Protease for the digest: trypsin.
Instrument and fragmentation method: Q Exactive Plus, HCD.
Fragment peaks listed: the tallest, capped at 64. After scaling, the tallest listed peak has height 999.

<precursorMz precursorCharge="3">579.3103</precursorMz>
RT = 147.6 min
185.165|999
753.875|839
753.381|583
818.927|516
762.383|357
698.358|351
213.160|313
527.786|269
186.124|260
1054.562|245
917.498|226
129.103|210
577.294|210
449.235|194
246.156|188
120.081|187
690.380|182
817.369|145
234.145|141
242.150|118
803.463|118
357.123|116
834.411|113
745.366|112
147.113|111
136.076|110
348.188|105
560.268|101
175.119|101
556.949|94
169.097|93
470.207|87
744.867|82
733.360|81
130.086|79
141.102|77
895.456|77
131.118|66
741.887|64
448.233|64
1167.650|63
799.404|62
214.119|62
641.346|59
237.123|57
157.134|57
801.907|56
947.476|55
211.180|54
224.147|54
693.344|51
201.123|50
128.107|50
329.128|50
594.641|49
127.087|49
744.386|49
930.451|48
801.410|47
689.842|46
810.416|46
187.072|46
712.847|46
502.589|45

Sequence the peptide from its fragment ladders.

The precursor m/z of 579.3103 at charge 3+ translates to a neutral mass of 1734.909 Da.

y fragments, read from the C-terminus, starting with one water and one proton (19.018):
y1 147.113: +128.095 = K
y2 234.145: +87.032 = S
y3 348.188: +114.043 = N
y4 449.235: +101.047 = T
y5 577.294: +128.059 = Q
y6 690.380: +113.086 = L/I
y7 803.463: +113.083 = L/I
y8 917.498: +114.035 = N
y9 1054.562: +137.064 = H
y10 1167.650: +113.088 = L/I
Delta mass, final y ion to intact peptide (MH+): 568.27 = a stretch that the mass alone does not identify

So far the sequence reads (568.27 Da)LHNLLQTNSK, with masses in place of the unread parts. L stands for leucine or isoleucine, which have the same mass.

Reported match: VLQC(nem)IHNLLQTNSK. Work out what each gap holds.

568.27 Da is VLQC(nem), whose residues add up to 568.268.
The whole peptide comes to 1734.909 Da, against 1734.909 measured.

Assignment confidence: high, 99%
Peak identities: 147.113 [y1+] | 234.145 [y2+] | 348.188 [y3+] | 449.235 [y4+] | 577.294 [y5+] | 690.380 [y6+] | 803.463 [y7+] | 917.498 [y8+] | 1054.562 [y9+] | 527.786 [y9++] | 1167.650 [y10+] | 698.358 [y11++] | 762.383 [y12++] | 818.927 [y13++] | 213.160 [b2+] | 129.103 [y1-H2O+] | 130.086 [y1-NH3+] | 560.268 [y5-NH3+] | 689.842 [y11-NH3++] | 753.381 [y12-H2O++] | 753.875 [y12-NH3++] | 810.416 [y13-NH3++] | 801.410 [b6-H2O+] | 185.165 [a2+] | 242.150 [internal-LQ] | 329.128 [internal-QC(nem)-CO] | 357.123 [internal-QC(nem)] | 470.207 [internal-LQC(nem)]